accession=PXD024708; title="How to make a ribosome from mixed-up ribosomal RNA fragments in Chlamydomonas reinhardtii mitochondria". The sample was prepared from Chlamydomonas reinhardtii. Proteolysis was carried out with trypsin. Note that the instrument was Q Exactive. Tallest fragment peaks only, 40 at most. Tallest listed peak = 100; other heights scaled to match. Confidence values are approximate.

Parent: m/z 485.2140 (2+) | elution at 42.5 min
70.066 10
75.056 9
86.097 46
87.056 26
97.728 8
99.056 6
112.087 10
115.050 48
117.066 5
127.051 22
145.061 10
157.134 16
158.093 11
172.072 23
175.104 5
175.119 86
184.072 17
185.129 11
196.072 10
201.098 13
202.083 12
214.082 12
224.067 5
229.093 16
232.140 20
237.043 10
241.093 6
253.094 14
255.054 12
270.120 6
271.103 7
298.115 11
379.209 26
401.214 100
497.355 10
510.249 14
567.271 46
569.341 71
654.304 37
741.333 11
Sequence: GGGGSSGMFGR (prob. 0.99)
PTMs: none
Molecular formula: C38H60N14O14S
Precursor error: +0.0 ppm
Explained intensity: 55%
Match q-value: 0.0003
Protein: Uncharacterized protein (CHLRE_16g650700v5, A0A2K3CST5)
Position in protein: 802-812
Taxon: Chlamydomonas reinhardtii
Precursor neutral mass: 968.413 Da
Residues the ladder does not order: none
Peak identities: a2 at 87.056, imm(R-NH3) at 112.087, b2 at 115.050, int. GS-CO at 117.066, int. GS-H2O at 127.051, int. GS at 145.061, y1-NH3 at 158.093, b3 at 172.072, y1 at 175.119, int. GGS-H2O at 184.072, a4 at 201.098, int. GGS at 202.083, b4 at 229.093, y2 at 232.140, b5-H2O at 298.115, y3 at 379.209, y4 at 510.249, y5 at 567.271, y6 at 654.304, y7 at 741.333